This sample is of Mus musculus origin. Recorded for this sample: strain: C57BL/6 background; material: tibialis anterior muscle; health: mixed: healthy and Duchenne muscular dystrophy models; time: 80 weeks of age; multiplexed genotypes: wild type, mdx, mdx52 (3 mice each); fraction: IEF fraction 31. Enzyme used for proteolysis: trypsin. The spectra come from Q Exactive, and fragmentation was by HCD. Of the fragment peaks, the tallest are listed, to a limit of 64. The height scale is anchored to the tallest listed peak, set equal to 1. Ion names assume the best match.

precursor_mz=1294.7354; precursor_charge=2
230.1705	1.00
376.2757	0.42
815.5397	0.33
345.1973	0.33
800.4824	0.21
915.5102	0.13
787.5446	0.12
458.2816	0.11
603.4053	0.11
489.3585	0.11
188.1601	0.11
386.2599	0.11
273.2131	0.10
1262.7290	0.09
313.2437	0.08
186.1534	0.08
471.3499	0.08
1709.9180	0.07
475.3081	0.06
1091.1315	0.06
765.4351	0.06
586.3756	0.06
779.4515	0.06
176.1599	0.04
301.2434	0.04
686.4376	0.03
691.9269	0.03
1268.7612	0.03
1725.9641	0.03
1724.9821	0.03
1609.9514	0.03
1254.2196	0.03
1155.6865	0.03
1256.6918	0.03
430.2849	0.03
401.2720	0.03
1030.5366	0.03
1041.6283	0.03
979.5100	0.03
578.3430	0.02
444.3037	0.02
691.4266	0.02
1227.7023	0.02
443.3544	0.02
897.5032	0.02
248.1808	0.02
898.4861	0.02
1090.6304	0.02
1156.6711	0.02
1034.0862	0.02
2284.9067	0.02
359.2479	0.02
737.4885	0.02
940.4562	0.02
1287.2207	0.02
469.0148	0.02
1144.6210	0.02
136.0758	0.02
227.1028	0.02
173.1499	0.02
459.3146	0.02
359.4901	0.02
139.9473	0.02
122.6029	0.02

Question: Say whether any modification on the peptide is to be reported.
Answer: Yes. Mods: a TMT 6/10/11-plex tag on the N-terminus, a TMT 6/10/11-plex tag on K3, oxidation on M13 and a TMT 6/10/11-plex tag on K16.

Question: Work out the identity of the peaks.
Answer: intact tag 230.1705; b1 345.1973; y1-NH3 359.2479; y1 376.2757; a2 430.2849; b2 458.2816; y2-H2O 471.3499; y2 489.3585; y3-NH3 586.3756; y3 603.4053; y4-CH4SO 686.4376; b8 2+ 691.4266; b8 2+ isotope 691.9269; a3 787.5446; y5-CH4SO 800.4824; b3 815.5397; y6-CH4SO 915.5102; y6 979.5100; y7-CH4SO 1030.5366; b5 1041.6283; b6 1155.6865; precursor-CH4SO 2+ 1262.7290; b7 1268.7612; b10 1609.9514; y13-CH4SO 1709.9180; b11 1724.9821

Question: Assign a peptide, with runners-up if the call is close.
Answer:
1. (tmt)-DLK(tmt)PENILLDDNM(ox)NIK(tmt)	confident, 99%

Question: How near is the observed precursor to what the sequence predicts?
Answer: Since the calculated m/z is 1294.7323, the error works out to +2.4 ppm.